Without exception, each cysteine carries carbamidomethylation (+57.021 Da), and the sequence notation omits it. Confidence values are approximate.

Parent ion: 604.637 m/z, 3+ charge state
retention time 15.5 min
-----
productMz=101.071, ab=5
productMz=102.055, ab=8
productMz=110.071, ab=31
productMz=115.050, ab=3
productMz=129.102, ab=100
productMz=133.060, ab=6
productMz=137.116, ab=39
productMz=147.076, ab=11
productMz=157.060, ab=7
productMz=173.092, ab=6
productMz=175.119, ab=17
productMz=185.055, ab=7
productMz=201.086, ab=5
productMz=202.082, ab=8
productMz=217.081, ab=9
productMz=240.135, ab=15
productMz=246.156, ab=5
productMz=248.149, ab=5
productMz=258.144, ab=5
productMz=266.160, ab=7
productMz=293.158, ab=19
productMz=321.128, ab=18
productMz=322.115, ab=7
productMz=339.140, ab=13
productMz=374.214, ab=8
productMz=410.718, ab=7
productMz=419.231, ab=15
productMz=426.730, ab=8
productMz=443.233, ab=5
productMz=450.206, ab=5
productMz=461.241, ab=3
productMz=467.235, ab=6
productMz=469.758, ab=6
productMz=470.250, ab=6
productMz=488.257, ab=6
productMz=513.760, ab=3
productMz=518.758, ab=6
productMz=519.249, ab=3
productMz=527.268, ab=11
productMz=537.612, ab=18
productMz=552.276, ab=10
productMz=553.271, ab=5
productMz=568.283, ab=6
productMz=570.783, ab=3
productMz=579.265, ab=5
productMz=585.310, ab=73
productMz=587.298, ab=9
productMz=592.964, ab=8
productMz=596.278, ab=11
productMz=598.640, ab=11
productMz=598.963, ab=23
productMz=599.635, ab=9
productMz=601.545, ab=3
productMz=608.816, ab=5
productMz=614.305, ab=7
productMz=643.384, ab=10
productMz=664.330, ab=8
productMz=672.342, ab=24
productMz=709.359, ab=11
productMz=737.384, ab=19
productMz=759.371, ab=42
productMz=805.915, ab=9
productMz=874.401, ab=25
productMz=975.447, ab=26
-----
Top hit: SNHKELKTDSSPNQAR, very strong
Explained intensity: 68% | Source protein: Polypyrimidine tract-binding protein 1 (PTBP1, P26599) | Observed mass: 1810.889 Da
Peaks accounted for: 585.310 y(5), 759.371 y(7), 110.071 immonium H, 975.447 y(9), 874.401 y(8), 672.342 y(6), 598.963 p-NH3³⁺, 737.384 y(13)²⁺, 293.158 y(5)²⁺, 537.612 y(14)³⁺, 321.128 b(3)-H2O, 175.119 y(1), 240.135 internal KE-H2O, 419.231 b(7)²⁺, 339.140 b(3), 596.278 b(5), 527.268 b(9)²⁺, 709.359 b(6), 552.276 y(10)²⁺, 217.081 internal TD, 805.915 y(14)²⁺, 202.082 b(2), 664.330 y(12)-H2O²⁺, 102.055 immonium E, 374.214 y(3), 266.160 internal HK, 410.718 b(7)-NH3²⁺, 185.055 b(2)-NH3, 614.305 b(11)²⁺, 322.115 b(3)-NH3, 568.283 y(5)-NH3, 488.257 y(4), 518.758 b(9)-NH3²⁺, 469.758 b(8)²⁺, 467.235 b(4), 450.206 b(4)-NH3, 258.144 internal KE, 608.816 y(11)²⁺, 101.071 immonium Q, 246.156 y(2), 570.783 b(10)²⁺, 461.241 b(8)-NH3²⁺

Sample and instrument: The biological source of the sample is Homo sapiens. Precursor fragmentation: HCD.